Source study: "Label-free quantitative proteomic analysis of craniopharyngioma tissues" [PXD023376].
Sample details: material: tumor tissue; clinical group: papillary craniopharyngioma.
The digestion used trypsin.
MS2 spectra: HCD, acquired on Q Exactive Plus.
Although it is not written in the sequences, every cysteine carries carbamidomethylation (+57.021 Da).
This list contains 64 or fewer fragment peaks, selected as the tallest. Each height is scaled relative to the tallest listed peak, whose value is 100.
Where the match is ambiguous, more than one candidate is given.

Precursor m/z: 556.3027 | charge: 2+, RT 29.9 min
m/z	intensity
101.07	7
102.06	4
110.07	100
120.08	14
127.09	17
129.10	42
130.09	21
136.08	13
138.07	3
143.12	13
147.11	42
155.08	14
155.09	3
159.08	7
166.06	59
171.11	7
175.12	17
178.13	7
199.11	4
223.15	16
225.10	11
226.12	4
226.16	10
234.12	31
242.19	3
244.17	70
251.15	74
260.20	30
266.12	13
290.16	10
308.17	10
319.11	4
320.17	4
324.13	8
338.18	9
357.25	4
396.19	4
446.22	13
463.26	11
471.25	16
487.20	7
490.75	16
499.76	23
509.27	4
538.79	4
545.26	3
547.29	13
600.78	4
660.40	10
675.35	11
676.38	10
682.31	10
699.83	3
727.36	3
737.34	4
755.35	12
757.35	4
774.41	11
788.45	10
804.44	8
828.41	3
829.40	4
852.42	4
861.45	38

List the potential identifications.
IHSVTGCIPK
Probability correct: 99%

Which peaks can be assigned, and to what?
110.07: imm(H)
129.10: y1-H2O+
130.09: y1-NH3+
147.11: y1+
159.08: internal TG
223.15: a2+
225.10: internal HS
226.16: y2-H2O+
244.17: y2+
251.15: b2+
319.11: internal TGC
320.17: b3-H2O+
338.18: b3+
357.25: y3+
490.75: y9-H2O++
499.76: y9++
547.29: prec-H2O++
675.35: y6+
727.36: a7+
737.34: b7-H2O+
755.35: b7+
774.41: y7+
861.45: y8+

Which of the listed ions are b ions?
b2, b3 and b7.

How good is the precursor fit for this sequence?
Taking 556.3001 as the calculated m/z, the error equals +4.7 ppm.

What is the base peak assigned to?
Identity of m/z 110.07: imm(H) - the immonium ion of histidine.